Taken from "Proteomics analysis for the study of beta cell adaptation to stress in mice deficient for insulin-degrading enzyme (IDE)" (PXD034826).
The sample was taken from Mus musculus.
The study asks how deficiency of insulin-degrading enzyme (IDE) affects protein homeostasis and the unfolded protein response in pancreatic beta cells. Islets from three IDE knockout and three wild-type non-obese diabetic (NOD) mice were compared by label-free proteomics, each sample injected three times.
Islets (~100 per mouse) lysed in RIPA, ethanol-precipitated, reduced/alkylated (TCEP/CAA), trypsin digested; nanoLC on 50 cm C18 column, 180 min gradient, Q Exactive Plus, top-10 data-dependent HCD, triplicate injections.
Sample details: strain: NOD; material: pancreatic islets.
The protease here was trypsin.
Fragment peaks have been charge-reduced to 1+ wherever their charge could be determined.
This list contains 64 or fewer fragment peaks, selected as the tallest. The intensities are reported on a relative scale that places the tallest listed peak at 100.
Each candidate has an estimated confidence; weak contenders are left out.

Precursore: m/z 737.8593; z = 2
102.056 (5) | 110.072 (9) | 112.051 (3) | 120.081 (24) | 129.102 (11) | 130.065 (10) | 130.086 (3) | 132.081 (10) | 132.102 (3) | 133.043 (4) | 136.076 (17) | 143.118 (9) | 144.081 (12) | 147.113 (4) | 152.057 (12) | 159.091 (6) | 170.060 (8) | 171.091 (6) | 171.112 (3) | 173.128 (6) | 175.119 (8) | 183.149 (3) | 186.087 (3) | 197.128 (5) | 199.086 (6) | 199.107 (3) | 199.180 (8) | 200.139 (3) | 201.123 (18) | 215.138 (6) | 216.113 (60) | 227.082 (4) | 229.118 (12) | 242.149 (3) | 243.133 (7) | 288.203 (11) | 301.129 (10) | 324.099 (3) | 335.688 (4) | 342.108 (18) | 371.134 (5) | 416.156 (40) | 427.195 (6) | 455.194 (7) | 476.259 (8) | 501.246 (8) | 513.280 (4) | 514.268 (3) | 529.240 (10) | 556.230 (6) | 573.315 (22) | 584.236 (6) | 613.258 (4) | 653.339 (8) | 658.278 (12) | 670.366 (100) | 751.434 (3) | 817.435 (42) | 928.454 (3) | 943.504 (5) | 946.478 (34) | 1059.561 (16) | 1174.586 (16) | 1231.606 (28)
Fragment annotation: 175.119 [y1]; 476.259 [y4]; 573.315 [y5]; 670.366 [y6]; 335.688 [y6^2]; 817.435 [y7]; 946.478 [y8]; 1059.561 [y9]; 1174.586 [y10]; 1231.606 [y11]; 301.129 [b2]; 416.156 [b3]; 529.240 [b4]; 658.278 [b5]; 653.339 [y6-NH3]; 216.113 [a1]; 501.246 [a4]; 201.123 [internal-DI-CO]; 215.138 [internal-IE-CO]; 229.118 [internal-DI]; 243.133 [internal-IE]; 102.056 [imm(E)]; 120.081 [imm(F)]; 159.091 [imm(W)]
Sequences that fit:
- (+57.02)-WGDIEFPPPFGR [90%]
Mods: carbamidomethylation on the N-terminus | Backbone bonds with an ion: 9 of 11 | Species: Mus musculus | Observed mass: 1473.704 Da | Stretches of unproven order: P9-G11